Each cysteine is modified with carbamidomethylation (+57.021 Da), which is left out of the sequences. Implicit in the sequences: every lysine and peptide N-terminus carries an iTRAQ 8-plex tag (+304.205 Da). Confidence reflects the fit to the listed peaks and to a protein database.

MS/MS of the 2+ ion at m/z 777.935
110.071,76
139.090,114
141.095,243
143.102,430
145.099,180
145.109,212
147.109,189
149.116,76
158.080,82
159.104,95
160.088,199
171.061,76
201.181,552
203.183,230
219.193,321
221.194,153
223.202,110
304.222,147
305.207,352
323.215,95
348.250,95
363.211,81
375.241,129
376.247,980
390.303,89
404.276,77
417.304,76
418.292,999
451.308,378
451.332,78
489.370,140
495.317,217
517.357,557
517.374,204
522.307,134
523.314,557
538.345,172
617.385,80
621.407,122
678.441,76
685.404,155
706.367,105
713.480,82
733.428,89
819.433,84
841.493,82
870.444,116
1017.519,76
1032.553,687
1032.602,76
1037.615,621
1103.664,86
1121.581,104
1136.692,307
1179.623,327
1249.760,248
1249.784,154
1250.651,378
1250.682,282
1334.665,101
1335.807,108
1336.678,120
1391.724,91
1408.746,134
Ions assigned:
m/z 451.308: y1 +K
m/z 538.345: y2 +S
m/z 685.404: y3 +F
m/z 1032.553: y6 +PSY
m/z 1179.623: y7 +F
m/z 376.247: b1 +A
m/z 523.314: b2 +F
m/z 870.444: b5 +PSY
m/z 1017.519: b6 +F
m/z 348.250: a1
m/z 495.317: a2
m/z 305.207: tag ion
Assignment: AFPSYFSK - 0.90
Mods: only the fixed ones
Bond coverage: 5 of 7
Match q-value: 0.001
Source protein: Cytochrome b-c1 complex subunit 8 (Uqcrq, Q9CQ69)
Residues: 26-33
Protein's organism: Mus musculus
Neutral mass: 1553.855 Da
Order not fixed by the main ion series: P3-Y5

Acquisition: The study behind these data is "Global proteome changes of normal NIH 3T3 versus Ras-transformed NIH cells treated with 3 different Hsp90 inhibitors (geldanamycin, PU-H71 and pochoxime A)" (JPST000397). Organism(s): Mus musculus. Conditions of this sample: material: cultured fibroblast cells; time: 24 h treatment; medium: DMEM with 10% fetal bovine serum; mixed in run: normal NIH-3T3 and Ras-transformed NIH-3T3 cells treated with vehicle (DMSO), geldanamycin, PU-H71 or pochoxime A. Protease used: trypsin. The experiment used TripleTOF 5600 as its mass spectrometer.